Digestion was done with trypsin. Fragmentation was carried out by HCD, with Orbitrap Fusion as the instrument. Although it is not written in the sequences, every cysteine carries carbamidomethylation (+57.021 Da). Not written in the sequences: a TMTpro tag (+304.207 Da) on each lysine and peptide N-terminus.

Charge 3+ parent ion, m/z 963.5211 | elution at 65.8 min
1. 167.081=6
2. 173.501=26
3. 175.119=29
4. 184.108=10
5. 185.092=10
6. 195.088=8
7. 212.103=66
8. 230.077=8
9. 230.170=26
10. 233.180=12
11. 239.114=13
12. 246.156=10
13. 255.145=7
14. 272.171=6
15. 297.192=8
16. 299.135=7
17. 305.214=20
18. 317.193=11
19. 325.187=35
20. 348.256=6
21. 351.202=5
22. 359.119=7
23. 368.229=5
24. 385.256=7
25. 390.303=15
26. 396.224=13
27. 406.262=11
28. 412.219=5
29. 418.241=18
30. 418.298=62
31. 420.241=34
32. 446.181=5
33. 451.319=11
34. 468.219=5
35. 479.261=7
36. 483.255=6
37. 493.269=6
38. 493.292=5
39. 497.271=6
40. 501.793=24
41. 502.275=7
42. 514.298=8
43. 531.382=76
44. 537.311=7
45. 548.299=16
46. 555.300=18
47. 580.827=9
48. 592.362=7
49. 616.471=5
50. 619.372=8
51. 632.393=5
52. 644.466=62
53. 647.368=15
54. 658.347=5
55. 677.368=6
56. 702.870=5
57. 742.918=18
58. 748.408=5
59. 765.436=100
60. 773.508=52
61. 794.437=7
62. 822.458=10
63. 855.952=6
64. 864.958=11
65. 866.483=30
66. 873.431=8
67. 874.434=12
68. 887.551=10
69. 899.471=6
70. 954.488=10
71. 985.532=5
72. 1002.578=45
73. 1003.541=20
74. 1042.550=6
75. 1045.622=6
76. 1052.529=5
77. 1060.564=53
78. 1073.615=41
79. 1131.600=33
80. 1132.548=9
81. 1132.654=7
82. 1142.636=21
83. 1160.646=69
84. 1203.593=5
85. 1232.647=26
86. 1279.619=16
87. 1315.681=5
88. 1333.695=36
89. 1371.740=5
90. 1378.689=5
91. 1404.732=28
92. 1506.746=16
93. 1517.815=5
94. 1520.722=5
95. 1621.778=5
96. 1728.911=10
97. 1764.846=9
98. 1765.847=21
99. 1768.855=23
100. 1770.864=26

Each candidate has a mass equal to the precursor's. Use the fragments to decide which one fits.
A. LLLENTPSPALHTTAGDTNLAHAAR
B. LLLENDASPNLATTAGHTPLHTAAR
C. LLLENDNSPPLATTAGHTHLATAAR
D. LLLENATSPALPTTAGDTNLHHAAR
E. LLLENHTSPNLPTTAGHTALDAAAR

Option B, LLLENDASPNLATTAGHTPLHTAAR.

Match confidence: very strong
Ion assignments:
765.436	y7
531.382	b2
1160.646	b8
212.103	internal-PN
418.298	b1
644.466	b3
1060.564	y10
773.508	b4
1002.578	b6
1073.615	b7
1333.695	y13
325.187	internal-PNL
1131.600	y11
866.483	y8
175.119	y1
1404.732	y14
1232.647	y12
1142.636	b8-H2O
1003.541	y9
305.214	intact tag
418.241	y4
555.300	y5
390.303	a1
396.224	internal-PNLA
239.114	internal-HT
864.958	y17++
317.193	y3
1728.911	y17
185.092	internal-SP
184.108	internal-PN-CO
887.551	b5
246.156	y2
195.088	internal-GH
230.077	internal-ND
502.275	y9++
1132.654	a8
359.119	internal-END
299.135	internal-SPN
167.081	internal-SP-H2O
1042.550	y10-H2O
497.271	internal-PNLAT
899.471	y18-H2O++
855.952	y17-H2O++
1045.622	a7
493.269	y9-H2O++
702.870	y14++
412.219	internal-SPNL
1315.681	y13-H2O
748.408	y7-NH3
658.347	y13-H2O++
985.532	y9-H2O
1517.815	y15
1371.740	b10
616.471	a3
Probably co-isolated: DQVFGSNLANLCQR, charge 2, m/z 963.50; its peaks: b2 548.299, b3 647.368, b4 794.437, b7 1052.529, y10 1132.548, y11 1279.619, y12 1378.689, y13 1506.746